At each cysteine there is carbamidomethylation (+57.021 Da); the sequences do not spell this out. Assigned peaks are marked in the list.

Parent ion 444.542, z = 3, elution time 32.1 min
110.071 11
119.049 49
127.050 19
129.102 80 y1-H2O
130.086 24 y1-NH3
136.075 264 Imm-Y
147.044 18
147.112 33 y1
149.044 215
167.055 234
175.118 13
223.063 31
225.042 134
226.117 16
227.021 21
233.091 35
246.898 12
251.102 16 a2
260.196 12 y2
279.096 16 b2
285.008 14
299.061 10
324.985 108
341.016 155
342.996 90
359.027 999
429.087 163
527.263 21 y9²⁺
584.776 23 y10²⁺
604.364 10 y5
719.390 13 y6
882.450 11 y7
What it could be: {"YDGNYDTDKIK": "firm, 99%"}
PTMs: none
Calculated monoisotopic mass: 1330.6041 Da
Matched intensity: 18%
Cleavages seen: 7 of 10
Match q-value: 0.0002
Measured neutral mass: 1330.604 Da
Stretches of unproven order: G3-N4, T7-K9

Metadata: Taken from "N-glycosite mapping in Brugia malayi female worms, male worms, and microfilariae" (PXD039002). The origin of the sample is Brugia malayi. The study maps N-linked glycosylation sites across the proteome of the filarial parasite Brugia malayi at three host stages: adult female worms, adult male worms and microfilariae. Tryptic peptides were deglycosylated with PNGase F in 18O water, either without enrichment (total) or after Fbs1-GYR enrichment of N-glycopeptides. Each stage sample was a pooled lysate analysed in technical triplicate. Sample conditions: material: whole worms; time: adult female; treatment: PNGase F deglycosylation in 18O water; extract: total tryptic peptides (no enrichment). Protease for the digest: trypsin. Tandem mass spectra were obtained on Q Exactive by means of HCD fragmentation.